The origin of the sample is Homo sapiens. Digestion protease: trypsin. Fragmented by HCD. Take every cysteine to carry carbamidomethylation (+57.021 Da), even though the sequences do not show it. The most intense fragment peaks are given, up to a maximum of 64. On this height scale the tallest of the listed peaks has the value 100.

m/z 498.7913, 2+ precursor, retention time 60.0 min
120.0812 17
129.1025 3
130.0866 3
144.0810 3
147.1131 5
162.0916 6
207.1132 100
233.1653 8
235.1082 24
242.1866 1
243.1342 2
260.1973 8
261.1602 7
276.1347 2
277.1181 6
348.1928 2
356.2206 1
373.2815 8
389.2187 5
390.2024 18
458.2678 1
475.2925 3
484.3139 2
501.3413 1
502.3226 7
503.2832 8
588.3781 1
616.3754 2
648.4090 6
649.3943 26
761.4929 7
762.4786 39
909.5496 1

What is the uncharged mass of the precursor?
995.568 Da; that is (m/z − 1.00728) times 2.

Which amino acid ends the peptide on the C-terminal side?
K, that is, lysine.

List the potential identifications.
SFLFQ(deam)LLK (confidence 99%)

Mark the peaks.
207.1132 → a2
762.4786 → y6
649.3943 → y5
235.1082 → b2
390.2024 → internal-LFQ(deam)
120.0812 → imm. F
233.1653 → internal-FL-CO
260.1973 → y2
373.2815 → y3
261.1602 → internal-FL
502.3226 → y4
277.1181 → internal-FQ(deam)
147.1131 → y1
129.1025 → y1-H2O
130.0866 → y1-NH3
348.1928 → b3
484.3139 → y4-H2O
243.1342 → internal-Q(deam)L
909.5496 → y7
356.2206 → internal-Q(deam)LL
242.1866 → y2-H2O

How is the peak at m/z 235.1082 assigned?
The identity of the m/z 235.1082 peak is b2: the first 2 residues (SF), charge 1+.

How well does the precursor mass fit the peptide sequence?
Referenced to the computed m/z of 498.7919, the error is -1.1 ppm.

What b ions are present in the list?
b2 and b3.